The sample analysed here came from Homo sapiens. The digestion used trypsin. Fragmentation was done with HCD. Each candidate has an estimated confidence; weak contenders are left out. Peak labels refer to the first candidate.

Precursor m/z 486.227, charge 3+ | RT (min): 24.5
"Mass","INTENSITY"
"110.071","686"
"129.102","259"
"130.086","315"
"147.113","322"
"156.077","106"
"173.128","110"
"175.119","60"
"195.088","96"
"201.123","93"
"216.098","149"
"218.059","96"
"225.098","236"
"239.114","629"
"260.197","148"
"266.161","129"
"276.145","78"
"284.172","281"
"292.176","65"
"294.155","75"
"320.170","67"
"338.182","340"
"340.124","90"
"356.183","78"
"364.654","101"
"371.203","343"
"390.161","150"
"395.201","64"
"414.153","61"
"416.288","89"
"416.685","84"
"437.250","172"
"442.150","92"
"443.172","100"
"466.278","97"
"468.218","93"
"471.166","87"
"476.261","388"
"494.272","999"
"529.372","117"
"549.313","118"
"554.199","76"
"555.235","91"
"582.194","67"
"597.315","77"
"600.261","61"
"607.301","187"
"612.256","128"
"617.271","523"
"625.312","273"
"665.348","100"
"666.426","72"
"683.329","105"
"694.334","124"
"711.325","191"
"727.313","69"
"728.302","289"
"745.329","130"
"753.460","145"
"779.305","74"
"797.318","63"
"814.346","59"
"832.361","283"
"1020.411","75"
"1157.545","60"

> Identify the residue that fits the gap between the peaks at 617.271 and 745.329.
Delta = 128.058; match: glutamine (Q) (residue mass 128.059).

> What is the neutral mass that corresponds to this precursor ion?
Take the m/z, subtract 1.00728, multiply what remains by 3, and you get 1455.659 Da.

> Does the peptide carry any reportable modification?
Negative.

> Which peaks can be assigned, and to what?
147.113 [y1 +K]; 284.172 [y2 +H]; 371.203 [y3 +S]; 617.271 [y5 +MD]; 745.329 [y6 +Q]; 832.361 [y7 +S]; 416.685 [y7++]; 239.114 [b2 +HT]; 338.182 [b3 +V]; 437.250 [b4 +V]; 494.272 [b5 +G]; 625.312 [b6 +M]; 129.102 [y1-H2O]; 130.086 [y1-NH3]; 266.161 [y2-H2O]; 468.218 [y4-H2O]; 727.313 [y6-H2O]; 728.302 [y6-NH3]; 364.654 [y6-NH3++]; 814.346 [y7-H2O]; 320.170 [b3-H2O]; 476.261 [b5-H2O]; 607.301 [b6-H2O]; 694.334 [b7-H2O]; 466.278 [a5]; 597.315 [a6]; 173.128 [int TV-CO]; 201.123 [int TV]; 216.098 [int SQ]; 225.098 [int SH]; 340.124 [int DSH]; 471.166 [int MDSH]; 110.071 [immonium H]

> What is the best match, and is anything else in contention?
HTVVGMSQMDSHK [0.99]

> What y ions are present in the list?
y1, y2, y3, y5, y6 and y7.

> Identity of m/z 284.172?
The ion at m/z 284.172 is y2, corresponding to the last 2 residues (HK), charge 1+.

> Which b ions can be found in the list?
b2, b3, b4, b5 and b6.